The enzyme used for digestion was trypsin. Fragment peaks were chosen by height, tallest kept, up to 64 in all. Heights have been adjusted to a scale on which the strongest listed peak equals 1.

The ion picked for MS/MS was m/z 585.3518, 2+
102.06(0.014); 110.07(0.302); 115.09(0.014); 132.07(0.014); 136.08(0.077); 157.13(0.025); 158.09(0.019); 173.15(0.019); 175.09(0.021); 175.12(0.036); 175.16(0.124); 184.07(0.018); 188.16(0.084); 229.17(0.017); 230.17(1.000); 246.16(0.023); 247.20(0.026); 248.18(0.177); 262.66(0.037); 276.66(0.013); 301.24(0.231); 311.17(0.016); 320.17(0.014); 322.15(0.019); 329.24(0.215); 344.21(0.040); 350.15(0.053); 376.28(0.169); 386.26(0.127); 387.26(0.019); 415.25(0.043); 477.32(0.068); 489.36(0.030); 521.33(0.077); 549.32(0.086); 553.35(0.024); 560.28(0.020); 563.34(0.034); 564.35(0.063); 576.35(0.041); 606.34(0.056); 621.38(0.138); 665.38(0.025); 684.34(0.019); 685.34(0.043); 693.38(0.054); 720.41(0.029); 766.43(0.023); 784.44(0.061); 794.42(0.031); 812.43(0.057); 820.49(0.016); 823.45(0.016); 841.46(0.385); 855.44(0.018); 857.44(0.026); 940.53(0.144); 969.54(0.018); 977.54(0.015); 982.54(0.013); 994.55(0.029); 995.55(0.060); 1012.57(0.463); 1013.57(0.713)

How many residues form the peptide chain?
7 residues.

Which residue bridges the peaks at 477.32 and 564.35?
Observed 87.03, residue mass 87.03, matched to serine (S).

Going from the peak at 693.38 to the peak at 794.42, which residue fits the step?
The peaks are 101.04 apart, matching threonine (T) with residue mass 101.05.

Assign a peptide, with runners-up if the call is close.
[TMT6plex]-VGYGSTK[TMT6plex]
Confidence: firm, 99%

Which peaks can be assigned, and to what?
136.08 imm(Y) | 230.17 intact tag | 301.24 a1 | 329.24 b1 | 376.28 y1 | 386.26 b2 | 477.32 y2 | 521.33 a3 | 549.32 b3 | 564.35 y3 | 576.35 precursor-H2O(2+) | 606.34 b4 | 621.38 y4 | 665.38 a5 | 693.38 b5 | 766.43 y5-H2O | 784.44 y5 | 794.42 b6 | 823.45 y6-H2O | 841.46 y6

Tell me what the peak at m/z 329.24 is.
m/z 329.24 = b1; the first residue (V), charge 1+.

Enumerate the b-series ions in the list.
b1, b2, b3, b4, b5 and b6.

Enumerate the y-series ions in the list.
y1, y2, y3, y4, y5 and y6.